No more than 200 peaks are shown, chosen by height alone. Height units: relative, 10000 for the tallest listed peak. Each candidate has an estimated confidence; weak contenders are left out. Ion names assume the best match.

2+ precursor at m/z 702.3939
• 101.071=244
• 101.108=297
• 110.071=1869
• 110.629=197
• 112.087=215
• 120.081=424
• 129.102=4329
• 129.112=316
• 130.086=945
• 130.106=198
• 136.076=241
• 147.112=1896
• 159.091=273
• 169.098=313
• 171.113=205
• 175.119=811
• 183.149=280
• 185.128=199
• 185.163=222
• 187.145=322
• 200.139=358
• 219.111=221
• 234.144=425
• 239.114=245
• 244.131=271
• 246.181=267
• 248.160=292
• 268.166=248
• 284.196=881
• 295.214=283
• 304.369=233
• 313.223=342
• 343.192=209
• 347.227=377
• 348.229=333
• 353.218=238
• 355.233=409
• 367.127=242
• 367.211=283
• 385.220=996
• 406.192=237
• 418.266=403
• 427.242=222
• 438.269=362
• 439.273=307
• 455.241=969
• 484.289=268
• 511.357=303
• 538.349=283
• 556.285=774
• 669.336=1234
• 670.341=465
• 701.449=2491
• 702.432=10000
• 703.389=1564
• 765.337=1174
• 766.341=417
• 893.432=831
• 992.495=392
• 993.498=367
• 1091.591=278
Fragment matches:
147.112 y1
234.144 y2
406.192 y4
765.337 y7
893.432 y8
992.495 y9
200.139 b2
313.223 b3
511.357 b5
129.102 y1-H2O
130.086 y1-NH3
295.214 b3-H2O
101.108 a1
284.196 int AIV
120.081 imm. F
130.106 y1-H2O 13C
766.341 y7 13C
993.498 y9 13C
Peptide call: KAIVVKPFDDGSK
ID confidence: 0.90
Mods: none | Molecular formula: C64H106N16O19 | Theoretical neutral mass: 1402.7820 Da | Matched intensity: 32% | Bonds covered: 8 of 12 | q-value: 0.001 | Residues the ladder does not order: K1-A2, P7-D9, D10-G11

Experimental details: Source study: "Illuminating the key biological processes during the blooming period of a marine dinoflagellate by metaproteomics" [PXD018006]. The sample under study is from Prorocentrum donghaiense. The sample: material: cells (field phytoplankton); setting: coastal sea, dinoflagellate bloom area; extract: tryptic peptides, high-pH reversed-phase fraction. Protease used: trypsin. MS2 spectra: HCD, acquired on Q Exactive HF.